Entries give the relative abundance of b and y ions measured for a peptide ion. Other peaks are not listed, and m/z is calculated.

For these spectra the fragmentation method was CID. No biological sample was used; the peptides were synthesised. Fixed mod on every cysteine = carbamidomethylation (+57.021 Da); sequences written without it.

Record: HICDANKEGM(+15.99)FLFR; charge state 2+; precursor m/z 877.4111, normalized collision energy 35
```
251.150	11% = b2
322.187	8% = y2
411.181	4% = b3
420.195	1% = b7(2+)
435.271	9% = y3
458.223	1% = y7(2+)
513.227	1% = b9(2+)
522.271	1% = y8(2+)
526.208	39% = b4
579.292	2% = y9(2+)
582.340	17% = y4
586.745	1% = b10(2+)
597.245	16% = b5
614.811	7% = y10(2+)
660.279	1% = b11(2+)
672.324	3% = y11(2+)
711.288	29% = b6
729.375	5% = y5
752.340	100% = y12(2+)
786.397	55% = y6
790.355	3% = b13(2+)
808.882	73% = y13(2+)
839.383	30% = b7
915.439	39% = y7
968.425	14% = b8
1025.447	5% = b9
1043.534	23% = y8
1157.577	22% = y9
1172.482	6% = b10
1228.614	53% = y10
1319.551	3% = b11
1343.641	24% = y11
1432.635	6% = b12
1503.672	73% = y12
1579.703	10% = b13
1616.756	3% = y13
```

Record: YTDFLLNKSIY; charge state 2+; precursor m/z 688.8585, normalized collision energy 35
```
265.118	5% = b2
295.165	17% = y2
380.145	8% = b3
382.197	2% = y3
498.263	5% = b8(2+)
499.289	8% = y8(2+)
510.292	10% = y4
527.214	6% = b4
541.779	53% = b9(2+)
598.322	67% = b10(2+)
607.327	2% = y10(2+)
624.335	31% = y5
640.298	24% = b5
737.419	34% = y6
753.382	19% = b6
850.503	17% = y7
867.425	7% = b7
995.520	13% = b8
997.572	7% = y8
1082.552	71% = b9
1112.599	10% = y9
1195.636	100% = b10
1213.646	1% = y10
```

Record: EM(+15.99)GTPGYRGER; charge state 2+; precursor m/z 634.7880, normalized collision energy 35
```
277.085	56% = b2
304.162	16% = y2
334.107	11% = b3
361.183	22% = y3
369.188	11% = y6(2+)
417.714	25% = y7(2+)
468.238	22% = y8(2+)
483.211	5% = b9(2+)
517.284	27% = y4
547.732	28% = b10(2+)
570.267	100% = y10(2+)
589.229	25% = b6
680.347	6% = y5
737.369	1% = y6
834.422	16% = y7
908.393	5% = b8
935.469	5% = y8
965.415	4% = b9
992.491	59% = y9
1094.457	50% = b10
1139.526	18% = y10
```

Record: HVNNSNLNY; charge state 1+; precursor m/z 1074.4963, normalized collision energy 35
```
351.178	3% = b3
409.208	1% = y3
465.220	12% = b4
523.251	2% = y4
552.253	13% = b5
610.283	2% = y5
666.295	24% = b6
724.326	3% = y6
779.379	81% = b7
838.369	18% = y7
893.422	100% = b8
937.437	4% = y8
```

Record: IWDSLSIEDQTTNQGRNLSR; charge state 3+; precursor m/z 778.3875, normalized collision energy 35
```
245.143	1% = y4(2+)
262.151	1% = y2
300.171	10% = b2
351.704	1% = y6(2+)
375.235	1% = y3
415.198	5% = b3
472.755	1% = y8(2+)
489.278	1% = y4
502.230	3% = b4
523.279	1% = y9(2+)
573.802	2% = y10(2+)
615.314	8% = b5
637.832	5% = y11(2+)
695.345	6% = y12(2+)
702.346	5% = b6
702.401	5% = y6
759.866	26% = y13(2+)
815.430	2% = b7
816.408	17% = y14(2+)
830.459	1% = y7
859.924	56% = y15(2+)
916.466	14% = y16(2+)
922.942	1% = b16(2+)
944.472	1% = b8
944.502	1% = y8
1017.496	100% = y18(2+)
1036.506	1% = b18(2+)
1045.550	1% = y9
1059.499	1% = b9
1080.022	1% = b19(2+)
1146.597	1% = y10
1187.558	1% = b10
1274.656	1% = y11
1288.606	1% = b11
1389.653	1% = b12
1389.683	1% = y12
1503.696	1% = b13
```

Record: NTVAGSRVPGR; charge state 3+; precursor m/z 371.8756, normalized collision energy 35
```
165.100	1% = y3(2+)
175.119	5% = y1
216.098	27% = b2
232.140	2% = y2
292.685	2% = y5(2+)
315.166	13% = b3
329.193	9% = y3
336.201	1% = y6(2+)
343.683	5% = b7(2+)
364.712	28% = y7(2+)
386.203	2% = b4
393.217	6% = b8(2+)
400.230	47% = y8(2+)
428.262	5% = y4
443.225	3% = b5
449.764	100% = y9(2+)
470.254	4% = b10(2+)
500.288	26% = y10(2+)
530.257	2% = b6
584.363	1% = y5
671.395	1% = y6
686.358	2% = b7
```

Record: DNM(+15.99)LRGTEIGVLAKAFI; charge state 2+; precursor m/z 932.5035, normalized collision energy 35
```
279.170	1% = y2
350.207	1% = y3
377.113	1% = b3
466.302	1% = y9(2+)
467.208	1% = b8(2+)
478.302	13% = y4
490.197	1% = b4
523.750	1% = b9(2+)
549.340	10% = y5
552.261	4% = b10(2+)
581.348	1% = y11(2+)
601.795	10% = b11(2+)
646.298	5% = b5
658.337	9% = b12(2+)
662.424	12% = y6
693.856	9% = b13(2+)
703.319	4% = b6
744.451	3% = y14(2+)
757.903	3% = b14(2+)
761.492	48% = y7
793.422	100% = b15(2+)
804.367	5% = b7
818.513	15% = y8
866.956	58% = b16(2+)
874.990	59% = y16(2+)
933.409	1% = b8
1046.494	25% = b9
1060.640	2% = y10
1103.515	9% = b10
1161.688	1% = y11
1202.583	43% = b11
1218.709	2% = y12
1315.667	34% = b12
1374.810	1% = y13
1386.705	43% = b13
1487.894	1% = y14
1514.800	3% = b14
1585.837	1% = b15
```

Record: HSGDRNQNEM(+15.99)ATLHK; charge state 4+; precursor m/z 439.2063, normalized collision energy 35
```
133.090	1% = y3(3+)
147.113	3% = y1
166.773	1% = y4(3+)
185.087	2% = b5(3+)
199.077	2% = b4(2+)
199.132	2% = y3(2+)
223.102	1% = b6(3+)
225.098	3% = b2
239.464	1% = y6(3+)
249.655	5% = y4(2+)
277.128	7% = b5(2+)
282.120	1% = b3
284.172	4% = y2
285.174	3% = y5(2+)
303.802	3% = b8(3+)
320.492	4% = y8(3+)
334.149	3% = b6(2+)
346.816	12% = b9(3+)
358.692	15% = y6(2+)
363.178	5% = y9(3+)
395.828	28% = b10(3+)
397.147	15% = b4
397.256	15% = y3
398.178	20% = b7(2+)
401.193	25% = y10(3+)
423.213	100% = y7(2+)
453.190	8% = b12(3+)
453.226	8% = y11(3+)
455.200	24% = b8(2+)
480.234	5% = y8(2+)
490.885	4% = b13(3+)
491.569	4% = y12(3+)
498.303	17% = y4
510.576	20% = y13(3+)
519.721	40% = b9(2+)
536.571	29% = b14(3+)
539.586	14% = y14(3+)
544.264	9% = y9(2+)
553.248	4% = b5
569.341	19% = y5
593.239	22% = b10(2+)
601.285	16% = y10(2+)
628.757	8% = b11(2+)
679.281	4% = b12(2+)
679.336	4% = y11(2+)
716.376	6% = y6
735.823	6% = b13(2+)
736.849	2% = y12(2+)
804.353	1% = b14(2+)
845.419	1% = y7
959.461	1% = y8
1038.435	1% = b9
```